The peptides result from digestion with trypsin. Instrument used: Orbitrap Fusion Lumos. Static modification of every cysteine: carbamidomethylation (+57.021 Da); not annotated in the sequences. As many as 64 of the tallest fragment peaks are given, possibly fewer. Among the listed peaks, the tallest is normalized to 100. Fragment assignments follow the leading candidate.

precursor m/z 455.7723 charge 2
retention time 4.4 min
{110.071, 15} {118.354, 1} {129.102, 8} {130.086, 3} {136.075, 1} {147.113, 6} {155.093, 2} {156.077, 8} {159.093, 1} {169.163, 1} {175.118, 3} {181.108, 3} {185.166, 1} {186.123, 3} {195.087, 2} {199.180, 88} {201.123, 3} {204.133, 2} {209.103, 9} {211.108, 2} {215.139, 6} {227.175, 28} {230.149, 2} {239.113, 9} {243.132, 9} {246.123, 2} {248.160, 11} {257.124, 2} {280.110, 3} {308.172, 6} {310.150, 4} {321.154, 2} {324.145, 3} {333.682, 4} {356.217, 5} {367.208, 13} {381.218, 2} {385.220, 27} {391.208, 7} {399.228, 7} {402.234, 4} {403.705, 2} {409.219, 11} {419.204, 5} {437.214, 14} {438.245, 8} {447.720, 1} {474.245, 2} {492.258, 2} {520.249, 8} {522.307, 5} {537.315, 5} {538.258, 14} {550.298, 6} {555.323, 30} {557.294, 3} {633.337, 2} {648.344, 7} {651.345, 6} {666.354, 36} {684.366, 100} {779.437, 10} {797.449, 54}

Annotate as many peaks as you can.
mz,ion
147.113,y1 +K
248.160,y2 +T
385.220,y3 +H
555.323,y5 +VA
684.366,y6 +E
797.449,y7 +L
399.228,y7++
227.175,b2 +IL
356.217,b3 +E
129.102,y1-H2O
130.086,y1-NH3
230.149,y2-H2O
367.208,y3-H2O
438.245,y4-H2O
537.315,y5-H2O
666.354,y6-H2O
333.682,y6-H2O++
779.437,y7-H2O
199.180,a2
181.108,internal AH-CO
209.103,internal AH
215.139,internal LE-CO
239.113,internal HT
243.132,internal LE
308.172,internal VAH
310.150,internal AHT
409.219,internal VAHT
437.214,internal EVAH
110.071,Imm-H

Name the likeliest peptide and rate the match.
ILEVAHTK, probability 0.98